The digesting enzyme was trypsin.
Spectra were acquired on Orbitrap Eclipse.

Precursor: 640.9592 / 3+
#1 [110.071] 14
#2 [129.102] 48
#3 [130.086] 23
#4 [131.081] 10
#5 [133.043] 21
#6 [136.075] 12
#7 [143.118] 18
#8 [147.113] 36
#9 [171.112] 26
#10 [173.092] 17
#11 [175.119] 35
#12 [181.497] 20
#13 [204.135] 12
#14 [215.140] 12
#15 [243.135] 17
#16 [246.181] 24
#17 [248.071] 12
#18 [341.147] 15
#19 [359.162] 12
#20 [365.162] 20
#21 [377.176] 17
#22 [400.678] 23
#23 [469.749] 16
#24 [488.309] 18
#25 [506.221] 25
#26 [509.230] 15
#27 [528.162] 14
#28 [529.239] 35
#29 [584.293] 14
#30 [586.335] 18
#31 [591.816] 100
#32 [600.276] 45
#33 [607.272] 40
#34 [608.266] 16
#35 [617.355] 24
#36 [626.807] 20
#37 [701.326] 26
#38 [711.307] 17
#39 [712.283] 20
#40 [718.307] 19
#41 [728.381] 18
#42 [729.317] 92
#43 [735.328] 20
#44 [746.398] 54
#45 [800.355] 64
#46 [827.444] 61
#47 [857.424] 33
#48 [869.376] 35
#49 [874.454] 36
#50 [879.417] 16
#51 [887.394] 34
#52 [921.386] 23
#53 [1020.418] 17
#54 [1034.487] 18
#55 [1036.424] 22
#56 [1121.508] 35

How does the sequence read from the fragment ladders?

The 3+ precursor at m/z 640.9592 corresponds to a neutral mass of 1919.856 Da.

y series, C-terminal residue first, counted from water plus a proton (19.018):
y1 147.113: +128.095 = K
y2 246.181: +99.068 = V
y4 488.309: +242.128 = a mass that would fit E + L/I, or K + N
y5 617.355: +129.046 = E
y6 746.398: +129.043 = E
y7 874.454: +128.056 = Q
y8 1034.487: +160.033 = C(+57.02)
y9 1121.508: +87.021 = S
Intact peptide (MH+) less the final y ion: 799.36 = a stretch of undetermined residues

Start at 1.007 (a proton) and follow the b series from the N-terminus:
b ion 529.239: +528.232 = a stretch of undetermined residues
b ion 600.276: +71.037 = A
b ion 729.317: +129.041 = E
b ion 800.355: +71.038 = A
b ion 887.394: +87.039 = S

What the steps support is <528.232>AEASC(+57.02)QEE<242.128>VK; they leave the rest open.

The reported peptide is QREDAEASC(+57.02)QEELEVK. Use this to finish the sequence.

- QRED: calculated 528.229, observed 528.232
- LE: calculated 242.127, observed 242.128
Peptide mass: 1919.853 Da (calculated).

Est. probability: 99%
Labelled peaks: y1-H2O at 129.102 | y1-NH3 at 130.086 | imm(C(cam)) at 133.043 | y1 at 147.113 | EL-CO internal at 215.140 | EL internal at 243.135 | y2 at 246.181 | SC(+57.02) internal at 248.071 | b6++ at 365.162 | b7++ at 400.678 | y4 at 488.309 | y8-NH3++ at 509.230 | b4 at 529.239 | b5 at 600.276 | y5 at 617.355 | a6 at 701.326 | b6-H2O at 711.307 | b6-NH3 at 712.283 | y6-H2O at 728.381 | b6 at 729.317 | y6 at 746.398 | b7 at 800.355 | y7-NH3 at 857.424 | b8-H2O at 869.376 | y7 at 874.454 | b8 at 887.394 | y8 at 1034.487 | y9 at 1121.508